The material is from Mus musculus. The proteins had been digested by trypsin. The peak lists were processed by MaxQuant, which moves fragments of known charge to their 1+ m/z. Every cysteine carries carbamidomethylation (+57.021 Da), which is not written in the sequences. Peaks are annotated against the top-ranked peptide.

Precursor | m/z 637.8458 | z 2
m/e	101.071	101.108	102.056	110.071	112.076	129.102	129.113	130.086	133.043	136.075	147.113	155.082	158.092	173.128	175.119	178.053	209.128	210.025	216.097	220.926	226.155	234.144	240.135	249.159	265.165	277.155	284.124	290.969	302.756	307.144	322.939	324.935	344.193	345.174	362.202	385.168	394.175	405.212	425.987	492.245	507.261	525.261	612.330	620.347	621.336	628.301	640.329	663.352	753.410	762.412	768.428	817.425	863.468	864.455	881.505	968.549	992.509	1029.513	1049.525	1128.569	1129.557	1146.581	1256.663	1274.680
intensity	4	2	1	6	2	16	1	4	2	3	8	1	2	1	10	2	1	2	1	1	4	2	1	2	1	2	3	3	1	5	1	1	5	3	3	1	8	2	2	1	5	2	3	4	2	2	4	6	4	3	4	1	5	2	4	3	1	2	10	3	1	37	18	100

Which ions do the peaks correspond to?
{"147.113": "y1 +K", "307.144": "y2 +C", "394.175": "y3 +S", "507.261": "y4 +I", "663.352": "y5 +R", "762.412": "y6 +V", "863.468": "y7 +T", "992.509": "y8 +E", "1049.525": "y9 +G", "525.261": "y9^2", "1146.581": "y10 +P", "226.155": "b2 +KP", "612.330": "b6", "768.428": "b7 +R", "881.505": "b8 +I", "968.549": "b9 +S", "1128.569": "b10 +C", "129.102": "y1-H2O", "130.086": "y1-NH3", "1129.557": "y10-NH3", "209.128": "b2-NH3", "265.165": "b3-H2O", "101.108": "a1", "1274.680": "p", "385.168": "PGET internal", "102.056": "imm. E", "129.113": "imm. R", "133.043": "imm. C(cam)"}

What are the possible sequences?
KPGETVRISCK
Certainty: near certain, 99%

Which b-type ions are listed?
b2, b6, b7, b8, b9 and b10.

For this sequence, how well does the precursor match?
The computed m/z is 637.8479; the error is therefore -3.3 ppm.

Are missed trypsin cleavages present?
Missed after R7; count 1.

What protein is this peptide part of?
MRP5 (Ighv9-4, Q925S1), residues 15 to 25.